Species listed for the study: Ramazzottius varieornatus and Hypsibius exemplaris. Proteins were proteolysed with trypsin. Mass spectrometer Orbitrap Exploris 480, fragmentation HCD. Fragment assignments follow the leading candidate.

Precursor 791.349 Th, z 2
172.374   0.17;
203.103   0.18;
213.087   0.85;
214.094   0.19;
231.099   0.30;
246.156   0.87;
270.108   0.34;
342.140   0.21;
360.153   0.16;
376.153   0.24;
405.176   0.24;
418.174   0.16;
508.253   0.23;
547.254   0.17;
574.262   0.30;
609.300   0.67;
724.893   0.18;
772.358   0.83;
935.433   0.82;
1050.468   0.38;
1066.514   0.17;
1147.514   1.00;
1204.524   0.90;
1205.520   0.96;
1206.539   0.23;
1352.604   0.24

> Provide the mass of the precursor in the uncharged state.
1580.683 Da [(m/z − 1.00728) × 2].

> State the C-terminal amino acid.
Arginine, R.

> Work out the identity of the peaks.
- 203.10: a2
- 213.09: b2-H2O
- 231.10: b2
- 246.16: y2
- 270.11: GPD internal
- 360.15: b3-H2O
- 376.15: PDY internal
- 508.25: y4
- 574.26: y9^2+
- 609.30: y5
- 772.36: y6
- 935.43: y7
- 1050.47: y8
- 1147.51: y9
- 1204.52: y10
- 1205.52: y10 13C

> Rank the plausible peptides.
#1 ETFGPDYYTFDAR (0.99)

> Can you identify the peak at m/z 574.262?
m/z 574.262 is identified as y9^2+, representing the last 9 residues (PDYYTFDAR), charge 2+.